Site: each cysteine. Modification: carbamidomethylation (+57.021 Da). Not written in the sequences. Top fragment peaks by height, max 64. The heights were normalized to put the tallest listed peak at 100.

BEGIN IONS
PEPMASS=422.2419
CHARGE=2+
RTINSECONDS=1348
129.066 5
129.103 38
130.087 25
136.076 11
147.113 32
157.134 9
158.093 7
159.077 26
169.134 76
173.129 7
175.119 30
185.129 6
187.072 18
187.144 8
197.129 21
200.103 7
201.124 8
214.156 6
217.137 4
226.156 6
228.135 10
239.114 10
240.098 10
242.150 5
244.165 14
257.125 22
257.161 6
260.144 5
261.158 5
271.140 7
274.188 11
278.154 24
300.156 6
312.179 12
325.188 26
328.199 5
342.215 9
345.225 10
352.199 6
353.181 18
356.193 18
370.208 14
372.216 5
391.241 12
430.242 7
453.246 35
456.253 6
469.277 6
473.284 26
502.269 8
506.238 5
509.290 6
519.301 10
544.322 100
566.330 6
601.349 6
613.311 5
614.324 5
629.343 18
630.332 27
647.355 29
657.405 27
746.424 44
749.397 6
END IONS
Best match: PVQQIMK
Probability: 0.99
Close rivals: none
Mods: none
Formula: C37H66N10O10S
Mass error: +1.0 ppm
Intensity explained: 45%
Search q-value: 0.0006
From protein: Aldehyde dehydrogenase 1A1 (ALDH1A1, P00352)
Location: 404-410
Annotation: 169.13 (a2); 746.42 (y6); 129.10 (y1-H2O); 453.25 (b4); 147.11 (y1); 647.36 (y5); 630.33 (y5-NH3); 325.19 (b3); 130.09 (y1-NH3); 278.15 (y2); 197.13 (b2); 356.19 (int. VQQ); 370.21 (int. QQI); 391.24 (y3); 519.30 (y4); 502.27 (y4-NH3); 469.28 (int. VQQI); 566.33 (b5); 260.14 (y2-H2O)

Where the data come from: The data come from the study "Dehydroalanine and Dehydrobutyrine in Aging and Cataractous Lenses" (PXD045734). Sample organism: Homo sapiens. Experimental condition: material: lens fiber cells; extract: urea-insoluble fraction. Digestion was done with trypsin. Note that the data were acquired on Q Exactive with HCD fragmentation.